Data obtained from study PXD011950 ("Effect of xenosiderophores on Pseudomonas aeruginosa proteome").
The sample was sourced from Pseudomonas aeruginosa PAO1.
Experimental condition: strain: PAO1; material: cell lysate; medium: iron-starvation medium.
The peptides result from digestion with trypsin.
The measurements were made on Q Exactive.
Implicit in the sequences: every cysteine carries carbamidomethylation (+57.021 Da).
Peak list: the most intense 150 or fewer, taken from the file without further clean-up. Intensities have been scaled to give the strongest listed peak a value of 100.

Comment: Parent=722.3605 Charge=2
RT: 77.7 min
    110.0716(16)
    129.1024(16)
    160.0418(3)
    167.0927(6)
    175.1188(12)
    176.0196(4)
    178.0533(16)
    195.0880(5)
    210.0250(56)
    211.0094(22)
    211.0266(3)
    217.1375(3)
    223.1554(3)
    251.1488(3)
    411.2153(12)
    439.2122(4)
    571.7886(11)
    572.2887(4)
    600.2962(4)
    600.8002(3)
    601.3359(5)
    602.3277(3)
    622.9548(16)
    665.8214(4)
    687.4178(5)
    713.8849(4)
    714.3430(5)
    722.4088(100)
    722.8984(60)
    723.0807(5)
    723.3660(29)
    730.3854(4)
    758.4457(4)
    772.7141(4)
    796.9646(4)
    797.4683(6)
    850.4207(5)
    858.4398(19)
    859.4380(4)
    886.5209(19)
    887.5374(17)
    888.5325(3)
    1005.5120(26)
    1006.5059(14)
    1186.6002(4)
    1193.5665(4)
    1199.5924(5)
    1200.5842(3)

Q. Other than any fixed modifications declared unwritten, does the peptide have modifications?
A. No, nothing to report.

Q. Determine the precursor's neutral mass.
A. Evaluating 2 × (m/z − 1.00728) gives 1442.706 Da.

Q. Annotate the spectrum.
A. {"1005.5120": "y8", "858.4398": "y7", "110.0716": "immonium H", "411.2153": "a4", "175.1188": "y1", "571.7886": "y9^2", "1199.5924": "y10", "601.3359": "y5", "714.3430": "b6", "439.2122": "b4", "600.2962": "y10^2", "730.3854": "y6", "859.4380": "y7 M+1", "572.2887": "y9^2 M+1", "665.8214": "y11^2", "600.8002": "y10^2 M+1", "217.1375": "a2"}

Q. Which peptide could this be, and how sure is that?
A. LMGHFQELQANR, 0.99

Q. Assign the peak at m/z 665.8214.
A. m/z 665.8214, ion y11^2, the last 11 residues (MGHFQELQANR), charge 2+.